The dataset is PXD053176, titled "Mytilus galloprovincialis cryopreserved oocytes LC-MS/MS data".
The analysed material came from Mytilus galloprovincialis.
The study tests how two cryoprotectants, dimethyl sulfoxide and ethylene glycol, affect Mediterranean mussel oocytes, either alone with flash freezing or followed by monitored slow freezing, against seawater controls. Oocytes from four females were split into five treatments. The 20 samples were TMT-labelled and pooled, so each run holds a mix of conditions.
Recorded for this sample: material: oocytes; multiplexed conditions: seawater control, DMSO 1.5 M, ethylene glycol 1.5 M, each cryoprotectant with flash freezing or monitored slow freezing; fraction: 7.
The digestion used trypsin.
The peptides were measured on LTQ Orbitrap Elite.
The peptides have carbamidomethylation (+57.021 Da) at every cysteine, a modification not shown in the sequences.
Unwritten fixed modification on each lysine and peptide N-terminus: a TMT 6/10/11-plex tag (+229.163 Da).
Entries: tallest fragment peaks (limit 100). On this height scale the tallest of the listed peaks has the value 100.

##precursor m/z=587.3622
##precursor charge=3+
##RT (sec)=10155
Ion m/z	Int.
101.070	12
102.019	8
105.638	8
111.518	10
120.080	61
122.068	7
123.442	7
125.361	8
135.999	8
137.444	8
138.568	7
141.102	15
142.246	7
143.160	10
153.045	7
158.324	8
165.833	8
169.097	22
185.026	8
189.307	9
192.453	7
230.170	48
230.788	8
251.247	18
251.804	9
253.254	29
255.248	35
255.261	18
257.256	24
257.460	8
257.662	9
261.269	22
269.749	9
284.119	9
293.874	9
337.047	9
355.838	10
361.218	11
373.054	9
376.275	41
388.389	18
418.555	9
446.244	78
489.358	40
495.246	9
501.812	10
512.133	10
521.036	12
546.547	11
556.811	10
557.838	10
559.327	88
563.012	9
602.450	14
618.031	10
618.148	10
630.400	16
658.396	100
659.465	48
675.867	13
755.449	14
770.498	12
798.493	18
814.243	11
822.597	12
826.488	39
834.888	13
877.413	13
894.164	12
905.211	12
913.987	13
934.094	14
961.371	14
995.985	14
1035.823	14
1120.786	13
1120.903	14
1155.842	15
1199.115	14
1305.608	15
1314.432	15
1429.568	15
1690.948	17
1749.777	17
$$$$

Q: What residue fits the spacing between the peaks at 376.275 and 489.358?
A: The observed gap, 113.083, agrees with the residue mass of leucine or isoleucine (L/I), 113.084.

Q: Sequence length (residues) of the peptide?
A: Peptide length = 12 residues.

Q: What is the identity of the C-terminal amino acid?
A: Lysine (K).

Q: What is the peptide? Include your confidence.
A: TDLVPAFQGLLK
Match confidence: very high, 99%

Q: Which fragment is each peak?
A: 376.275 y1+ | 489.358 y2+ | 659.465 y4+ | 446.244 b2+ | 559.327 b3+ | 658.396 b4+ | 755.449 b5+ | 826.488 b6+ | 770.498 y5-NH3+ | 630.400 a4+ | 798.493 a6+ | 101.070 imm. Q | 120.080 imm. F | 230.170 intact tag

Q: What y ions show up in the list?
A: y1, y2 and y4.

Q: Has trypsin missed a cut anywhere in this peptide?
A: Zero.

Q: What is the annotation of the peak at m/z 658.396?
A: It is b4+ at m/z 658.396: the first 4 residues (TDLV), charge 1+.

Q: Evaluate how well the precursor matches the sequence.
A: That is an error of -0.1 ppm, since the calculated m/z is 587.3623.